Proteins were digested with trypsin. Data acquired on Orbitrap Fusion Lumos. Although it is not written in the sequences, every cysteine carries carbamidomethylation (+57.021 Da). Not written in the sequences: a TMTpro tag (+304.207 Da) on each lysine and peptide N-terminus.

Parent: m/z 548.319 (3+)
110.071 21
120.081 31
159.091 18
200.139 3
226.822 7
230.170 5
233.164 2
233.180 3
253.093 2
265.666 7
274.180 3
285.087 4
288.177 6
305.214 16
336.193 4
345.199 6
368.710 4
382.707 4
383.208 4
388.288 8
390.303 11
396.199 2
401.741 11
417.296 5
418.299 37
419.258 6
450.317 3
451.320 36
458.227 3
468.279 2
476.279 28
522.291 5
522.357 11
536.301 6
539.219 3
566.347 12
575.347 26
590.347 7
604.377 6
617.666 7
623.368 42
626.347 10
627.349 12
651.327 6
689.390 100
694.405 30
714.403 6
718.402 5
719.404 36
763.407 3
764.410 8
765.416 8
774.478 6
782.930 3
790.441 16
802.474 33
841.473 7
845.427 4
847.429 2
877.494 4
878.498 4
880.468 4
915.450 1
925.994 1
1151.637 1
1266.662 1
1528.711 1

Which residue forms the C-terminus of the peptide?
Lysine (K)

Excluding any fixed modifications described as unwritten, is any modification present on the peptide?
No reportable modification.

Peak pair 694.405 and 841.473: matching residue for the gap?
Here the gap is 147.068, a match for phenylalanine (F) with its residue mass of 147.068.

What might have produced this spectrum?
NGVNLFAGDK
Confidence: 0.99

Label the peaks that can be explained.
b4+: 689.390
y3+: 623.368
y1+: 451.320
b5+: 802.474
imm. F: 120.081
y4+: 694.405
b2+: 476.279
b3+: 575.347
tag ion: 305.214
y2+: 566.347
y5+: 841.473
a5+: 774.478
b1+: 419.258